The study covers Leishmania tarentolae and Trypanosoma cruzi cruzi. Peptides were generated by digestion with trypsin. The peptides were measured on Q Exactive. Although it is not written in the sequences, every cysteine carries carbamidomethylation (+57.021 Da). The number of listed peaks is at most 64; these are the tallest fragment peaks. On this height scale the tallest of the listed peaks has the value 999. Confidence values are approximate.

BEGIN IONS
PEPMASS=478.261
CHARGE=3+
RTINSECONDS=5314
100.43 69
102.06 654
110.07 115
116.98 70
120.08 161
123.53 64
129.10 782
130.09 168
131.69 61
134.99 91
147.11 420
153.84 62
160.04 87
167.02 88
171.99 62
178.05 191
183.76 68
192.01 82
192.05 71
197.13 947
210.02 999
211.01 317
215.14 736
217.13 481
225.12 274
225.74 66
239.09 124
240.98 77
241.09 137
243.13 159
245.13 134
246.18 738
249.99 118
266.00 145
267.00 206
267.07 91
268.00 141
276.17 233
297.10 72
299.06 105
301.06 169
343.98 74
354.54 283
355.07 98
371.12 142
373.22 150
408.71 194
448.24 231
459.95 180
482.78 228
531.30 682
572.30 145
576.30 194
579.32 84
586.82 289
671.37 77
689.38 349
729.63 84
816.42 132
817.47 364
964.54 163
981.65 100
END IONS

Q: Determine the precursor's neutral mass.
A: The neutral mass is 1431.761 Da, from (m/z − 1.00728) × 3.

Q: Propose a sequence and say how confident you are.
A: ELEPFKIQSDVK (prob. 0.99)

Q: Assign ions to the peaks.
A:
a1	102.06
imm. F	120.08
y1-H2O	129.10
y1-NH3	130.09
y1	147.11
a2	215.14
int(PF-CO)	217.13
b2-H2O	225.12
b2	243.13
int(PF)	245.13
y2	246.18
int(FK)	276.17
y9^3+	354.54
int(PFK)	373.22
y4	448.24
y8^2+	482.78
y9^2+	531.30
y5	576.30
y10-H2O^2+	586.82
y6-H2O	671.37
y6	689.38
y7	817.47
y8	964.54